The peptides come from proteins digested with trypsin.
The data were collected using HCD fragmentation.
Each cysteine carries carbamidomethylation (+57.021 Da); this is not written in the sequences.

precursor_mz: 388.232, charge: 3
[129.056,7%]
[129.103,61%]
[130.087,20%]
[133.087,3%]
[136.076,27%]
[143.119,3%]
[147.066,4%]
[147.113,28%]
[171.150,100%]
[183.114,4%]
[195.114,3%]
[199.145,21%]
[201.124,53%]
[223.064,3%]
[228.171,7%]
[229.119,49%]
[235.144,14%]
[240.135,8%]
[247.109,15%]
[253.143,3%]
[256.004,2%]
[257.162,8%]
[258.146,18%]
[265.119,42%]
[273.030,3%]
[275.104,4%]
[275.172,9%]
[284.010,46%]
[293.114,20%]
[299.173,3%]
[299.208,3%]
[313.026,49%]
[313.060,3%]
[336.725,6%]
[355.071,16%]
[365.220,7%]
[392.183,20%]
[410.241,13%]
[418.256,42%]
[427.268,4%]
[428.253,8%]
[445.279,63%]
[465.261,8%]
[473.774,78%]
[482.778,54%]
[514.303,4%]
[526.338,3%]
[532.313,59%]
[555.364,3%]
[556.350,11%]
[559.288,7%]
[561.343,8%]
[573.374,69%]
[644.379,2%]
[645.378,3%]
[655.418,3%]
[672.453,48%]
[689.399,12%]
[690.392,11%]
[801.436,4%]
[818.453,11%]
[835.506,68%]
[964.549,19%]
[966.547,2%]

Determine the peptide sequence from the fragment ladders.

The 3+ precursor at m/z 388.232 corresponds to a neutral mass of 1161.674 Da.

From the C-terminus, the y series, with water plus one proton (19.018) as its origin:
y1 147.113: +128.095 = K
y2 275.172: +128.059 = Q
y4 445.279: +170.107 = a gap that could be A + V, or G + L/I
y5 573.374: +128.095 = K
y7 835.506: +262.132 = a gap that could be V + Y
y8 964.549: +129.043 = E
Interval from the last y ion to the full peptide (MH+): 198.13 = a mass that would fit V + V

From these steps alone: [198.13]E[262.132]K[170.107]QK.

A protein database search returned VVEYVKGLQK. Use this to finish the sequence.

The gap of 198.13 is VV, calculated 198.137.
The gap of 262.132 is YV, calculated 262.132.
The gap of 170.107 is GL, calculated 170.106.
The peptide's calculated mass is 1161.676 Da.

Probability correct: 0.99
Identified fragments: y1-H2O at 129.103, y1-NH3 at 130.087, imm. Y at 136.076, y1 at 147.113, a2 at 171.150, b2 at 199.145, int(VE-CO) at 201.124, int(VK) at 228.171, int(VE) at 229.119, y2-H2O at 257.162, y2-NH3 at 258.146, int(EY-CO) at 265.119, int(EY-H2O) at 275.104, y2 at 275.172, int(EY) at 293.114, int(GLQ) at 299.173, int(KGL) at 299.208, y6^2+ at 336.725, int(VEY) at 392.183, y7^2+ at 418.256, y4-H2O at 427.268, y4-NH3 at 428.253, y4 at 445.279, y8-H2O^2+ at 473.774, y8^2+ at 482.778, y9^2+ at 532.313, y5-NH3 at 556.350, y5 at 573.374, y6-NH3 at 655.418, y7 at 835.506, y8 at 964.549